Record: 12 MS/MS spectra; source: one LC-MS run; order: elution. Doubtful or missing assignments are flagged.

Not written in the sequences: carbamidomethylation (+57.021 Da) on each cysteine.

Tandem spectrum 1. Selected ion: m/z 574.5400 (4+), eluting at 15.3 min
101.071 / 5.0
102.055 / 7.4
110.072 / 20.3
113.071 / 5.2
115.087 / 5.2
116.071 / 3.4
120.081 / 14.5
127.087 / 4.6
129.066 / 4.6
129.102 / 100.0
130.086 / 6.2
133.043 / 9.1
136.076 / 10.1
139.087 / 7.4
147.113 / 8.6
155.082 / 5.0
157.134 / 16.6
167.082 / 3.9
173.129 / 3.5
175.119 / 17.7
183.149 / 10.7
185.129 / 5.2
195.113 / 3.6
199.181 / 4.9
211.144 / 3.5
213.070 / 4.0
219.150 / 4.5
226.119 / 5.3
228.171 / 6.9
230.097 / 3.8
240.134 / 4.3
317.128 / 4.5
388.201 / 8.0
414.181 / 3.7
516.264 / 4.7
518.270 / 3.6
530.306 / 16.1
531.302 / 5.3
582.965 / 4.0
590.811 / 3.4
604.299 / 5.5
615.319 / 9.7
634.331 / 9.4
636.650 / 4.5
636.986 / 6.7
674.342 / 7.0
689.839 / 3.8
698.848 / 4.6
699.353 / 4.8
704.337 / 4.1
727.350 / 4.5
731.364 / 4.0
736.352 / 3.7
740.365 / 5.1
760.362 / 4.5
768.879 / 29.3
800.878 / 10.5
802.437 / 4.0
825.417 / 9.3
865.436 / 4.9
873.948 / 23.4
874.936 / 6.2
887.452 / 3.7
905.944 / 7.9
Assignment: VKCPPIGM(ox)ESHRIEDNQIR (99%)
Assigned peaks: {"y_1": 175.119, "y_4": 530.306, "y_7": 887.452, "y_9²⁺": 590.811, "y_10²⁺": 634.331, "y_11²⁺": 698.848, "y_13²⁺": 800.878, "y_15²⁺": 905.944, "y_15³⁺": 604.299, "y_16³⁺": 636.650, "b_2": 228.171, "b_3": 388.201, "y_11-H2O²⁺": 689.839, "y_13-CH4SO²⁺": 768.879, "y_15-CH4SO²⁺": 873.948, "b_2-NH3": 211.144, "imm Q": 101.071, "imm E": 102.055, "imm H": 110.072, "imm C(cam)": 133.043, "y_16³⁺ isotope": 636.986, "y_11²⁺ isotope": 699.353}

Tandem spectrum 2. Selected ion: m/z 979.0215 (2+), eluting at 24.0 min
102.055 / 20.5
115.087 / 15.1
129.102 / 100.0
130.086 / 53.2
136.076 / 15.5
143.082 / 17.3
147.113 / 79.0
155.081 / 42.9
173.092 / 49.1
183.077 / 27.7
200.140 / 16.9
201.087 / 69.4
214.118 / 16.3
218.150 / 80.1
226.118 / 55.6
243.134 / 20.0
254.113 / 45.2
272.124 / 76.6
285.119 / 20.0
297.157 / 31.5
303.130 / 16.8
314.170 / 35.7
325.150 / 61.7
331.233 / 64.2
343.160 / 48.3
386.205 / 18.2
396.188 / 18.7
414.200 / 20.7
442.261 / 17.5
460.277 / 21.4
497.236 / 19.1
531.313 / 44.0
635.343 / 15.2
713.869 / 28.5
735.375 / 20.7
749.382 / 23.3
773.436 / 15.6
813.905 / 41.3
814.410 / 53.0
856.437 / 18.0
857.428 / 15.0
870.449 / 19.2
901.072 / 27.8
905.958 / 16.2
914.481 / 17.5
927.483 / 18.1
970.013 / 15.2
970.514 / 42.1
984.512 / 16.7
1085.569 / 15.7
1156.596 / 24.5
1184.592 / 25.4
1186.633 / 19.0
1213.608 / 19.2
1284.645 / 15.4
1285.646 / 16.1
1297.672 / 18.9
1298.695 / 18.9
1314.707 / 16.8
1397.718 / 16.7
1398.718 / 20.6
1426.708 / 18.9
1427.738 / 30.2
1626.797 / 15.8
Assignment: EAAAATQKRQELEAELAK (99%)
Assigned peaks: {"y_1": 147.113, "y_2": 218.150, "y_3": 331.233, "y_4": 460.277, "y_5": 531.313, "y_7": 773.436, "y_10": 1186.633, "b_2": 201.087, "b_3": 272.124, "b_4": 343.160, "b_5": 414.200, "b_9": 927.483, "b_11": 1184.592, "b_12": 1297.672, "b_13": 1426.708, "b_13²⁺": 713.869, "b_14²⁺": 749.382, "b_15": 1626.797, "b_15²⁺": 813.905, "b_16²⁺": 870.449, "b_17²⁺": 905.958, "y_1-H2O": 129.102, "y_1-NH3": 130.086, "y_2-H2O": 200.140, "y_4-H2O": 442.261, "b_2-H2O": 183.077, "b_3-H2O": 254.113, "b_4-H2O": 325.150, "b_5-H2O": 396.188, "b_6-H2O": 497.236, "a_1": 102.055, "a_2": 173.092, "a_5": 386.205, "a_11": 1156.596, "p-H2O²⁺": 970.013, "p-NH3²⁺": 970.514, "AA-CO internal": 115.087, "AA internal": 143.082, "AAA internal": 214.118, "EL internal": 243.134, "LEA internal": 314.170, "b_15²⁺ isotope": 814.410}

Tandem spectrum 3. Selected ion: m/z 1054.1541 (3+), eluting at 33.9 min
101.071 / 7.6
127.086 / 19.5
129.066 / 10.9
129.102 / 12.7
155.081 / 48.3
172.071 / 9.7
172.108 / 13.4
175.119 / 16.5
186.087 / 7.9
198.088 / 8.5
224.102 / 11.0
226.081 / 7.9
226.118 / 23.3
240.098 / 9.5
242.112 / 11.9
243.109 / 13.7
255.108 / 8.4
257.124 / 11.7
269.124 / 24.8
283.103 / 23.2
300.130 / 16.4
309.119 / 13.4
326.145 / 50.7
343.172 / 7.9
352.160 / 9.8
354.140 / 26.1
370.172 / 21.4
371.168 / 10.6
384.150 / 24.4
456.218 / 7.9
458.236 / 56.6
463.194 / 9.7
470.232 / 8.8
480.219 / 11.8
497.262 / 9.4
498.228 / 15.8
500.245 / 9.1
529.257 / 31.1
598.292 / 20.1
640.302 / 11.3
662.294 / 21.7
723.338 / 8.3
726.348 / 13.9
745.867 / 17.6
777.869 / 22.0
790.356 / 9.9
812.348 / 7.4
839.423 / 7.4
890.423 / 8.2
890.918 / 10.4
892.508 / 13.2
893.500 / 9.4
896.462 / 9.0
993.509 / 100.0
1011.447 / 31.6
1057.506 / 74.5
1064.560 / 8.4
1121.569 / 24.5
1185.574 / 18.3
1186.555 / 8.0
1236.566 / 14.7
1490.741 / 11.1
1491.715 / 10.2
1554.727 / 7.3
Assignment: GANGAPGNDGAKGDAGAPGAPGSQGAPGLQGM(ox)PGER (90%)
Assigned peaks: {"y_1": 175.119, "y_4": 458.236, "y_6": 662.294, "y_7": 790.356, "y_10": 1057.506, "y_10²⁺": 529.257, "y_12": 1185.574, "y_16": 1554.727, "y_16²⁺": 777.869, "y_19²⁺": 890.423, "b_2": 129.066, "b_3": 243.109, "b_4": 300.130, "b_5": 371.168, "y_3-H2O": 343.172, "y_6-CH4SO": 598.292, "y_7-CH4SO": 726.348, "y_9-CH4SO": 896.462, "y_10-CH4SO": 993.509, "y_10-CH4SO²⁺": 497.262, "y_12-CH4SO": 1121.569, "y_16-CH4SO": 1490.741, "y_16-CH4SO²⁺": 745.867, "b_3-NH3": 226.081, "b_4-NH3": 283.103, "b_5-NH3": 354.140, "a_2": 101.071, "PGS-H2O internal": 224.102, "GAP internal": 226.118, "PGS internal": 242.112, "QGA internal": 257.124, "PGN internal": 269.124, "PGSQ internal": 370.172, "PGND internal": 384.150, "PGSQGA internal": 498.228, "y_19²⁺ isotope": 890.918}

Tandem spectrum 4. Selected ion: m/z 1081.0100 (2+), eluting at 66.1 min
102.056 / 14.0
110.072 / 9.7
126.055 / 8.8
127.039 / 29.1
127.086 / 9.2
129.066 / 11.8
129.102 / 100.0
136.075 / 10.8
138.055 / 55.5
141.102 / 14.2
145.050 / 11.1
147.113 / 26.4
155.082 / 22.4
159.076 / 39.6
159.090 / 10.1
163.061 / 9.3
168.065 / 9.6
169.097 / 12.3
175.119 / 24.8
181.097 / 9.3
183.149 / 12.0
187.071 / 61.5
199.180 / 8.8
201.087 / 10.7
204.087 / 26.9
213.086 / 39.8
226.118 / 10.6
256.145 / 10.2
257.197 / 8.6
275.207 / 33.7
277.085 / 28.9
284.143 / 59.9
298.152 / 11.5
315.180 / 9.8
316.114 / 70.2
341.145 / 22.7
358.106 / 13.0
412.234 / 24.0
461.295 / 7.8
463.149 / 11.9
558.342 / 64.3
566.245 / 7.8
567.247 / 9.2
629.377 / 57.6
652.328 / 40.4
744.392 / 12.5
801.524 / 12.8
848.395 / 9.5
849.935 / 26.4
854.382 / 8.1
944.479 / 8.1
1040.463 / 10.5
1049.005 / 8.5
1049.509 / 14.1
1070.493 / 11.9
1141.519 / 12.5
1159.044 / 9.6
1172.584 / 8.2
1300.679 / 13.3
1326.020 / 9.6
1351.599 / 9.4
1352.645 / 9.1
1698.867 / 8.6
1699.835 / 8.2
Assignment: DAEM(ox)PATEKDLAEDAPWKK (99%)
Assigned peaks: {"y_1": 147.113, "y_2": 275.207, "y_4": 558.342, "y_5": 629.377, "y_8": 944.479, "y_10": 1172.584, "y_11": 1300.679, "y_15": 1698.867, "y_15²⁺": 849.935, "b_2": 187.071, "b_3": 316.114, "b_4": 463.149, "y_1-H2O": 129.102, "y_2-H2O": 257.197, "a_2": 159.076, "p-CH4SO²⁺": 1049.005, "PWK internal": 412.234, "imm E": 102.056, "imm W": 159.090, "p-CH4SO²⁺ isotope": 1049.509}

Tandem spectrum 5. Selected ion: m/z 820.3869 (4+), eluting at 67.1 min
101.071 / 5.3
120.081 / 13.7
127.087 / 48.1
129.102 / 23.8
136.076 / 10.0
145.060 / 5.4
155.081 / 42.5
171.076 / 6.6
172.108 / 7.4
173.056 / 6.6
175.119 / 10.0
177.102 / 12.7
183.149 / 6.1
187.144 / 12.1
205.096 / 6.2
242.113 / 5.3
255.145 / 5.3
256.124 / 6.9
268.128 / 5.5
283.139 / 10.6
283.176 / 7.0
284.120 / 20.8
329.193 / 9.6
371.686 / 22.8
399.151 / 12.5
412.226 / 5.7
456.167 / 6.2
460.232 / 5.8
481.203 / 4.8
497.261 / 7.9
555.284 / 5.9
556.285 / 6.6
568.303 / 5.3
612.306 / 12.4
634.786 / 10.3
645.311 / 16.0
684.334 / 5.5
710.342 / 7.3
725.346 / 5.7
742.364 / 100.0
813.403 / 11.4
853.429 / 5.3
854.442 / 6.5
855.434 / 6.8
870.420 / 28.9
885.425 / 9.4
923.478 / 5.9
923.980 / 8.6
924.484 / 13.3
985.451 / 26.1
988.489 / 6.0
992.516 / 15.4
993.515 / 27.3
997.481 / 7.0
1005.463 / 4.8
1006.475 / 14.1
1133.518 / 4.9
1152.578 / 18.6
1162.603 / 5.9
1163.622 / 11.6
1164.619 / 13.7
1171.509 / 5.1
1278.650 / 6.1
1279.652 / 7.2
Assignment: GFSGLDGAKGDAGPAGPKGEPGSPGEN(deam)GAPGQMGPR (90%)
Assigned peaks: {"y_1": 175.119, "y_3": 329.193, "y_4": 460.232, "y_6": 645.311, "y_7": 742.364, "y_7²⁺": 371.686, "y_8": 813.403, "y_9": 870.420, "y_10": 985.451, "y_12": 1171.509, "y_13²⁺": 634.786, "b_2": 205.096, "b_11": 1005.463, "b_13": 1133.518, "b_20²⁺": 885.425, "y_2-NH3": 255.145, "a_2": 177.102, "PGS internal": 242.113, "PGQ internal": 283.139, "GPK internal": 283.176, "PGEN(deam) internal": 399.151, "imm Q": 101.071, "imm F": 120.081}

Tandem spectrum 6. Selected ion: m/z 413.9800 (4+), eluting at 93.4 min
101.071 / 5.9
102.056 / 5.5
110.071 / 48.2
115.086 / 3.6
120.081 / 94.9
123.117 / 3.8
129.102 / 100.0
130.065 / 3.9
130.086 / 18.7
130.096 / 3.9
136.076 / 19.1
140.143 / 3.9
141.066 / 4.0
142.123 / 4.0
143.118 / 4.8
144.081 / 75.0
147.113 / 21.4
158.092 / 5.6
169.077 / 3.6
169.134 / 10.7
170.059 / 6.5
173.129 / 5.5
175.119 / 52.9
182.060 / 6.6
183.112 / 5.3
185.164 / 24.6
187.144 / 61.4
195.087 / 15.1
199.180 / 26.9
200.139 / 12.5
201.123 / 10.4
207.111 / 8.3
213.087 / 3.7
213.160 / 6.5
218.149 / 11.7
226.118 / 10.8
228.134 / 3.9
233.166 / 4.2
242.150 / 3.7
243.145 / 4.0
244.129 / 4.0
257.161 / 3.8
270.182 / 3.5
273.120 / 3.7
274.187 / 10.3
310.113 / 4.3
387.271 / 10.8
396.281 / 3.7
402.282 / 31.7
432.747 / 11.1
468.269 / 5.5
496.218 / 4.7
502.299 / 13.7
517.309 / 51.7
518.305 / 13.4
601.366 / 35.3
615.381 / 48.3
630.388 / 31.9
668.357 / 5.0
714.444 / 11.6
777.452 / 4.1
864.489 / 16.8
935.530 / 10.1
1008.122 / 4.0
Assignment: VLN(deam)DKFASFIDKVR (80%); TLNNKFASFIDKVR (15%)
Assigned peaks, taking the likeliest candidate: {"y_1": 175.119, "y_2": 274.187, "y_3": 402.282, "y_4": 517.309, "y_5": 630.388, "y_7": 864.489, "y_7²⁺": 432.747, "y_8": 935.530, "y_8²⁺": 468.269, "b_2": 213.160, "y_1-NH3": 158.092, "y_2-NH3": 257.161, "a_2": 185.164, "imm F": 120.081}

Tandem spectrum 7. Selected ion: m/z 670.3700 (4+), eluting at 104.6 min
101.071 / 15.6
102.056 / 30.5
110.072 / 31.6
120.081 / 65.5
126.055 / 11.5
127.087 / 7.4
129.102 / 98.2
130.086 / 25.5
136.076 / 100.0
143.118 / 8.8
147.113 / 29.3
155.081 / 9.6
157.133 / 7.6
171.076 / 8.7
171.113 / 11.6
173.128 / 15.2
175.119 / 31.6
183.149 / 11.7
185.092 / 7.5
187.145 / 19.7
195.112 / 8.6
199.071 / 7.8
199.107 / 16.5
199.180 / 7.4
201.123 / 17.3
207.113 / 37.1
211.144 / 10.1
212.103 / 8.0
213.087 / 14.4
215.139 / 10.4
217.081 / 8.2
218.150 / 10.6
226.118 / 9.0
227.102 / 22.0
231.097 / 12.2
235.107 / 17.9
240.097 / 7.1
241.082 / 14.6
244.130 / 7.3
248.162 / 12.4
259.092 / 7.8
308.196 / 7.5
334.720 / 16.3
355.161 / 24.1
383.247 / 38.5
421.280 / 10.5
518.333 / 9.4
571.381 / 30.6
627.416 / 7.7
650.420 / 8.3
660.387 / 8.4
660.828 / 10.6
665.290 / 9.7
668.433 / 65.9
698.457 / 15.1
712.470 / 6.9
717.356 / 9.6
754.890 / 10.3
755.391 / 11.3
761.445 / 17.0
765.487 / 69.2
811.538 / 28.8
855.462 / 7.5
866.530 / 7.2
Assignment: KKASLVALPEQTASEEETPPPLLTK at M+1 (50%); KKASLVALPEQ(deam)TASEEETPPPLLTK (40%)
Assigned peaks, taking the likeliest candidate: {"y_1": 147.113, "y_2": 248.162, "y_5": 571.381, "y_6": 668.433, "y_6²⁺": 334.720, "y_7": 765.487, "y_7²⁺": 383.247, "y_8": 866.530, "b_2²⁺": 129.102, "b_6": 627.416, "b_7": 698.457, "b_8": 811.538, "y_1-NH3": 130.086, "y_6-H2O": 650.420, "b_13-H2O²⁺": 660.387, "PPL internal": 308.196, "PEQ internal": 355.161, "PPLL internal": 421.280, "PPPLL internal": 518.333, "imm Q": 101.071, "imm E": 102.056}

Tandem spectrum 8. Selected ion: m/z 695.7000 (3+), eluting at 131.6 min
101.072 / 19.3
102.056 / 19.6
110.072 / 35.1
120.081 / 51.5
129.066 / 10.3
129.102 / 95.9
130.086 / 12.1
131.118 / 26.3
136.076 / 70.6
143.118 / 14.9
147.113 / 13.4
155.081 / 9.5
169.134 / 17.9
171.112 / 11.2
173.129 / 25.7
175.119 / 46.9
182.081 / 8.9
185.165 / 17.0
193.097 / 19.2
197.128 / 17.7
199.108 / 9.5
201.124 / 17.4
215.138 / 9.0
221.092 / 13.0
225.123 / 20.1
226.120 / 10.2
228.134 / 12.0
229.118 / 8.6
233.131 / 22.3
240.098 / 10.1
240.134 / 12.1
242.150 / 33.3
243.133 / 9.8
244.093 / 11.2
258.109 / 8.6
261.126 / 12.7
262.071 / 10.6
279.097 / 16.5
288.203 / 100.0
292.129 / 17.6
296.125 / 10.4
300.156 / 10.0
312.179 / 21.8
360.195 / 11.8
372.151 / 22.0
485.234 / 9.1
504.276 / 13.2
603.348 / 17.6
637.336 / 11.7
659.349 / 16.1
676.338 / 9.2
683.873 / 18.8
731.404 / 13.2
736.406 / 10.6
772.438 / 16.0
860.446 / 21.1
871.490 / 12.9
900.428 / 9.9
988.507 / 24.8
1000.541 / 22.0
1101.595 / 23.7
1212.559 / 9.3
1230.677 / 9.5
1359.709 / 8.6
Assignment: IQNEQ(deam)LEKLQEQVTDLR (85%); IQN(deam)EQLEKLQEQVTDLR (5%); IQNEQLEKLQEQVTDLR at M+1 (5%)
Assigned peaks, taking the likeliest candidate: {"y_1": 175.119, "y_2": 288.203, "y_4": 504.276, "y_5": 603.348, "y_6": 731.404, "y_7": 860.446, "y_8": 988.507, "y_9": 1101.595, "y_12²⁺": 736.406, "b_2": 242.150, "b_4": 485.234, "b_2-NH3": 225.123, "QNE internal": 372.151, "imm Q": 101.072, "imm E": 102.056}

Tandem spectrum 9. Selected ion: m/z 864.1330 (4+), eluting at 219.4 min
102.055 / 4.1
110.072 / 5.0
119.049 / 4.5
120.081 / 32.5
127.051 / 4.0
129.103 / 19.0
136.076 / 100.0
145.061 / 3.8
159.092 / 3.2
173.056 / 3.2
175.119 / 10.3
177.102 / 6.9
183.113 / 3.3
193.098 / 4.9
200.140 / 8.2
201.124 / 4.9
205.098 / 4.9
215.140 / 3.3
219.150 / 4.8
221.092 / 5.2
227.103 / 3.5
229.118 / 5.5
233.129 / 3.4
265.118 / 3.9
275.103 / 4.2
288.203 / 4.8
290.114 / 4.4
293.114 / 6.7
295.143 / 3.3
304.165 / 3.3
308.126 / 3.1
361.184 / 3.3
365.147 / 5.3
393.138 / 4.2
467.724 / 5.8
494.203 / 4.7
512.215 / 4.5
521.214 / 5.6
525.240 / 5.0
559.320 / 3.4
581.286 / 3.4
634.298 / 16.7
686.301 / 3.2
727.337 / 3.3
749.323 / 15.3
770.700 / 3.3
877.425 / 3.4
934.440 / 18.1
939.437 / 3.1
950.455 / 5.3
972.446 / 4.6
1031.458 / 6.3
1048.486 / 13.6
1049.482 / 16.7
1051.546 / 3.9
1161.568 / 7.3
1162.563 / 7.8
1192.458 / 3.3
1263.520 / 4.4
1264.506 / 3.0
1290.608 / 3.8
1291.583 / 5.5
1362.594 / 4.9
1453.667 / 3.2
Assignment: N(deam)GYGFVEFDDLRDADDAVYELNGKDLCGER (90%)
Assigned peaks: {"y_1": 175.119, "y_2": 304.165, "y_3": 361.184, "y_4": 521.214, "y_5": 634.298, "y_6": 749.323, "y_7": 877.425, "y_8": 934.440, "y_8²⁺": 467.724, "y_9": 1048.486, "y_10": 1161.568, "y_10²⁺": 581.286, "y_11": 1290.608, "y_12": 1453.667, "y_12²⁺": 727.337, "b_2": 173.056, "b_4": 393.138, "y_9-NH3": 1031.458, "a_2": 145.061, "a_3": 308.126, "a_4": 365.147, "GF-CO internal": 177.102, "GY-CO internal": 193.098, "VE-CO internal": 201.124, "GF internal": 205.098, "GY internal": 221.092, "VE internal": 229.118, "YE-CO internal": 265.118, "YE-H2O internal": 275.103, "YE internal": 293.114, "imm E": 102.055, "imm F": 120.081, "imm Y": 136.076, "y_9 isotope": 1049.482, "y_10 isotope": 1162.563}

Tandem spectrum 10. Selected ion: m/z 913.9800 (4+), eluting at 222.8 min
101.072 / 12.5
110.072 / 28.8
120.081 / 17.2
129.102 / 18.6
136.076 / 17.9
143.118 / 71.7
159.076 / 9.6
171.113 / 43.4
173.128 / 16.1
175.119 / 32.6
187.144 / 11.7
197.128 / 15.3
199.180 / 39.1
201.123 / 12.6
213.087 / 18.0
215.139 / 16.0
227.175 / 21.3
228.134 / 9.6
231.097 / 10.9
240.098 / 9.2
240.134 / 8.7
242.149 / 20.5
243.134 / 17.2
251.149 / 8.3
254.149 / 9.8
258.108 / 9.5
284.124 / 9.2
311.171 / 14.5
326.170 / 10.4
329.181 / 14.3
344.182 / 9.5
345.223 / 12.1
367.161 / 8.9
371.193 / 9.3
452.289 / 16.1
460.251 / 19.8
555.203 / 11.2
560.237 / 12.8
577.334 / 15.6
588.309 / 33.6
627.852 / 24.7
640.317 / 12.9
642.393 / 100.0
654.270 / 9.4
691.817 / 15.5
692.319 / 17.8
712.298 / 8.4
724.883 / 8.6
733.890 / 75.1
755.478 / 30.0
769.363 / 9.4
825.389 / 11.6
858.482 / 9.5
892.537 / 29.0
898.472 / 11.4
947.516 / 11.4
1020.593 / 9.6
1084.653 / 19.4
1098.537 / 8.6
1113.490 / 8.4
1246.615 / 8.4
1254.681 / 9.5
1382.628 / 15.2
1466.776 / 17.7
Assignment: GLASLEQLYLHFNQIETLDPDSFQHLPKLER at M+1 (90%)
Assigned peaks: {"y_1": 175.119, "y_5": 642.393, "y_6": 755.478, "y_7": 892.537, "y_8": 1020.593, "y_10²⁺": 627.852, "y_12": 1466.776, "y_12²⁺": 733.890, "y_15²⁺": 898.472, "b_2": 171.113, "b_3": 242.149, "b_4": 329.181, "y_12-H2O²⁺": 724.883, "b_4-H2O": 311.171, "a_2": 143.118, "AS internal": 159.076, "SL-CO internal": 173.128, "TL-CO internal": 187.144, "TL-H2O internal": 197.128, "SL internal": 201.123, "DP internal": 213.087, "TL internal": 215.139, "ET internal": 231.097, "EQ-H2O internal": 240.098, "LE internal": 243.134, "LH internal": 251.149, "EQ internal": 258.108, "LDP internal": 326.170, "IET internal": 344.182, "LEQ internal": 371.193, "imm Q": 101.072, "imm H": 110.072, "imm F": 120.081, "imm Y": 136.076}

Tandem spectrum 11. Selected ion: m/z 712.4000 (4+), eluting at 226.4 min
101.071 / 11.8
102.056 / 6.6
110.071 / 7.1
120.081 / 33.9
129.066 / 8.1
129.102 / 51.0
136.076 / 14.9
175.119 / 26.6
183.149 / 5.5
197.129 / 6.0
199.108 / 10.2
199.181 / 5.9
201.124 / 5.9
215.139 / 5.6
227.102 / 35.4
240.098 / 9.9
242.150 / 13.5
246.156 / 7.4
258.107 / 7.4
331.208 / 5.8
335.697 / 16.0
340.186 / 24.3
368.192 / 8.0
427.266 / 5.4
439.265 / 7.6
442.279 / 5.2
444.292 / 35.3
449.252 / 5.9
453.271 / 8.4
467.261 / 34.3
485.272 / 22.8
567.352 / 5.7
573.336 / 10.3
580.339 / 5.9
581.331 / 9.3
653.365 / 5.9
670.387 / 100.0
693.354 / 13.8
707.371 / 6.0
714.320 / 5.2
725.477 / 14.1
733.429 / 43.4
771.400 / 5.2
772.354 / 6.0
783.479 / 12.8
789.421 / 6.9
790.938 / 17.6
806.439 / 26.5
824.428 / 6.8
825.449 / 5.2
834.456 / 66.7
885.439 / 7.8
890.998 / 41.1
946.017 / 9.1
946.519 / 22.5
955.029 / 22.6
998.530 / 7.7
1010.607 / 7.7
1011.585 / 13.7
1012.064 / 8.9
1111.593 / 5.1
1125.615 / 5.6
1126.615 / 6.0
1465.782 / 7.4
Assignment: EQKVPEILQLSDALRDNILPELGVR at M+1 (90%)
Assigned peaks: {"y_1": 175.119, "y_3": 331.208, "y_4": 444.292, "y_5": 573.336, "y_6": 670.387, "y_6²⁺": 335.697, "y_7": 783.479, "y_9": 1010.607, "y_10": 1125.615, "y_13²⁺": 733.429, "y_14²⁺": 790.938, "y_15²⁺": 834.456, "y_16²⁺": 890.998, "y_17²⁺": 955.029, "b_2": 258.107, "b_4": 485.272, "y_4-NH3": 427.266, "y_6-NH3": 653.365, "y_15-H2O²⁺": 825.449, "y_17-H2O²⁺": 946.017, "y_17-NH3²⁺": 946.519, "b_2-H2O": 240.098, "b_3-H2O": 368.192, "b_4-H2O": 467.261, "b_6-H2O": 693.354, "b_7-H2O": 806.439, "b_10-NH3²⁺": 581.331, "a_1": 102.056, "VP internal": 197.129, "PE-CO internal": 199.108, "LS internal": 201.124, "PE internal": 227.102, "LQ internal": 242.150, "PEI internal": 340.186, "PEIL internal": 453.271, "imm Q": 101.071, "y_10 isotope": 1126.615}

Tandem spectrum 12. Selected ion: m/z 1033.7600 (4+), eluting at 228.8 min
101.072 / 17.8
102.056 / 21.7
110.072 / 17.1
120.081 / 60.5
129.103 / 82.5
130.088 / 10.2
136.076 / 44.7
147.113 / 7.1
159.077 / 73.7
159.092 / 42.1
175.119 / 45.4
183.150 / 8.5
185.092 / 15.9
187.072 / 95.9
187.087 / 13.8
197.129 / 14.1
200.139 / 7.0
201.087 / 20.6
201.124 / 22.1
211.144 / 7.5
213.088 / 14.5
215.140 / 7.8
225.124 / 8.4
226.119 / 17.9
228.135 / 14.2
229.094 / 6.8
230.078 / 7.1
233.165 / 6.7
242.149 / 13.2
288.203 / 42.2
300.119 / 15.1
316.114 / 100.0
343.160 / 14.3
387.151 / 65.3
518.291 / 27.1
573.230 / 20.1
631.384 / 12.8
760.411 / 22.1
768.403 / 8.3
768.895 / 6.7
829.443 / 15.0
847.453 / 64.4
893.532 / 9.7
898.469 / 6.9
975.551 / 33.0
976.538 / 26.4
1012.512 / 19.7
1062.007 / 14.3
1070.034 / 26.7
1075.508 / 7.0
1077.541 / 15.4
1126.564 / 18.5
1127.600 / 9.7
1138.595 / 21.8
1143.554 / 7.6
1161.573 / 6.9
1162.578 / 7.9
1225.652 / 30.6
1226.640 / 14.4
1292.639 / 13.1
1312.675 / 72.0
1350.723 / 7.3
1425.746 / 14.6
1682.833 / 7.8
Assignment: DAEAWFNEKSKELTTEIDNNIEQISSYKSEITELR at M+1 (90%)
Assigned peaks: {"y_1": 175.119, "y_2": 288.203, "y_4": 518.291, "y_5": 631.384, "y_6": 760.411, "y_7": 847.453, "y_8": 975.551, "y_9": 1138.595, "y_10": 1225.652, "y_11": 1312.675, "y_12": 1425.746, "y_14": 1682.833, "y_15²⁺": 898.469, "y_17²⁺": 1012.512, "y_18²⁺": 1070.034, "y_19²⁺": 1126.564, "b_2": 187.072, "b_3": 316.114, "b_4": 387.151, "b_5": 573.230, "y_7-H2O": 829.443, "y_13-H2O²⁺": 768.403, "y_13-NH3²⁺": 768.895, "a_2": 159.077, "LT-H2O internal": 197.129, "NI-CO internal": 200.139, "AE internal": 201.087, "IS internal": 201.124, "LT internal": 215.140, "NI internal": 228.135, "NN internal": 229.094, "DN internal": 230.078, "QI internal": 242.149, "IDN internal": 343.160, "imm Q": 101.072, "imm E": 102.056, "imm F": 120.081, "imm Y": 136.076, "imm W": 159.092}

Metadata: Organism of origin: Homo sapiens. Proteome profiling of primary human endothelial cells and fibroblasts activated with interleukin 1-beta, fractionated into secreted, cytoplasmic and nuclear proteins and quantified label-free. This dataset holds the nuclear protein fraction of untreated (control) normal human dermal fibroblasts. The sample: material: primary fibroblasts; treatment: untreated control; extract: nuclear protein fraction; method: LC-MS/MS Q Exactive, data-dependent, label-free. Protein digestion was performed with trypsin. Peptide fragmentation: HCD.